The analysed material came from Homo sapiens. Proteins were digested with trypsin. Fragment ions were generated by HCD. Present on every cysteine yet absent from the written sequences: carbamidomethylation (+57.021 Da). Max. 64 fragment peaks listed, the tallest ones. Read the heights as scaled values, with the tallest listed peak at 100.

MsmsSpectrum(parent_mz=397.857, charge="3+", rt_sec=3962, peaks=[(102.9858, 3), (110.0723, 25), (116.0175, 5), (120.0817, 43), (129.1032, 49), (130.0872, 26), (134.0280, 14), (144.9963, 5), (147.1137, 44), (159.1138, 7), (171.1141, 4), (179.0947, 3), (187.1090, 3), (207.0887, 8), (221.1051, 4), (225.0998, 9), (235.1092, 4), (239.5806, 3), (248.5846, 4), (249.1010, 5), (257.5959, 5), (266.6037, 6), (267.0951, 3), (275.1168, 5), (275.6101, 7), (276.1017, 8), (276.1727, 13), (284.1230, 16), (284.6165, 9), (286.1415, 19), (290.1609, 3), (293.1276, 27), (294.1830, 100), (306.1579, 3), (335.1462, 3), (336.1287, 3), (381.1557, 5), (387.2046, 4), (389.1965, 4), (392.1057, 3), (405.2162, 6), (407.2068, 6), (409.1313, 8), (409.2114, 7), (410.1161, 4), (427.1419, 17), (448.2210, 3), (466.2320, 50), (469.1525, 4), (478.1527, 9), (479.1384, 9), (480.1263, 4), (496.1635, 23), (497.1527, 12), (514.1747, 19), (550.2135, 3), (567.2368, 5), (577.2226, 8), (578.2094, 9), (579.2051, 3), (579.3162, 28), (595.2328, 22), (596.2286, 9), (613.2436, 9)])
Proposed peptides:
- CQ(+0.98)HSVLGDFK: firm
Modified residues: deamidation on Q2; Chemical formula: C51H78N14O17S; Explained intensity: 71%; Source protein: Glycine N-methyltransferase (GNMT, Q14749); Position in protein: 265-274; Organism: Homo sapiens; Precursor neutral mass: 1190.549 Da; Stretches of unproven order: C1-H3
Fragment ions:
- immonium H, 110.0723
- immonium F, 120.0817
- y1-H2O, 129.1032
- y1-NH3, 130.0872
- y1, 147.1137
- int. SV-CO, 159.1138
- int. LG, 171.1141
- int. SV, 187.1090
- int. HS-H2O, 207.0887
- int. HS, 225.0998
- b4-H2O++, 248.5846
- y2-H2O, 276.1727
- int. LGD, 286.1415
- y5++, 290.1609
- y2, 294.1830
- b3-H2O, 409.1313
- y3, 409.2114
- b3-NH3, 410.1161
- b3, 427.1419
- y4-H2O, 448.2210
- y4, 466.2320
- b4-H2O, 496.1635
- b4-NH3, 497.1527
- b4, 514.1747
- y5, 579.3162
- b5-H2O, 595.2328
- b5, 613.2436